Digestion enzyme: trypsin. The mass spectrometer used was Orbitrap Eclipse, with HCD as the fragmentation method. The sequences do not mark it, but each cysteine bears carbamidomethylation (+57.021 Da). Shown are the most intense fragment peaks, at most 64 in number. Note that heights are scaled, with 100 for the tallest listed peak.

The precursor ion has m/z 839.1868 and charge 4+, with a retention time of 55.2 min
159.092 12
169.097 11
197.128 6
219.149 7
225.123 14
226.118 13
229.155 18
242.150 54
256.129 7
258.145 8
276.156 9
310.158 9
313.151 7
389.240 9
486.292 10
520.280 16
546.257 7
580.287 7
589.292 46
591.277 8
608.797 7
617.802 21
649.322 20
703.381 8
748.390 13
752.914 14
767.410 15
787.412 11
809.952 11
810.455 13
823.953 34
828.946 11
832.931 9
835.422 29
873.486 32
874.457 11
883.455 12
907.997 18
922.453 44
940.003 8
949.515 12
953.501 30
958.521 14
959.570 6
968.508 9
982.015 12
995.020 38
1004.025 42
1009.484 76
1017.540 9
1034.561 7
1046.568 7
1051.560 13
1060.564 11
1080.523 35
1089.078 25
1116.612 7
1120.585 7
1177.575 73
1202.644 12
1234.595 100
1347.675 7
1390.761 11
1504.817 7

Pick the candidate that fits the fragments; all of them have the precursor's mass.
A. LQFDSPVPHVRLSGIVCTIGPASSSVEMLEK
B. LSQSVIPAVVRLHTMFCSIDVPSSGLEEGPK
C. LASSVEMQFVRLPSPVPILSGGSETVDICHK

Answer: A (LQFDSPVPHVRLSGIVCTIGPASSSVEMLEK). Matched b and y ion counts: 24 for A, 0 for B and 0 for C.

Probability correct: 99%
Fragment ions: 276.156 (y2+), 389.240 (y3+), 520.280 (y4+), 649.322 (y5+), 748.390 (y6+), 835.422 (y7+), 922.453 (y8+), 1009.484 (y9+), 1080.523 (y10+), 1177.575 (y11+), 589.292 (y11++), 1234.595 (y12+), 617.802 (y12++), 1347.675 (y13+), 242.150 (b2+), 591.277 (b5+), 1120.585 (b10+), 767.410 (b14++), 823.953 (b15++), 873.486 (b16++), 953.501 (b17++), 1004.025 (b18++), 1060.564 (b19++), 1089.078 (b20++), 258.145 (y2-H2O+), 580.287 (y11-H2O++), 608.797 (y12-H2O++), 225.123 (b2-NH3+), 995.020 (b18-H2O++), 1051.560 (b19-H2O++), 169.097 (int PA), 197.128 (int PV), 226.118 (int GPA), 256.129 (int PAS), 313.151 (int GPAS)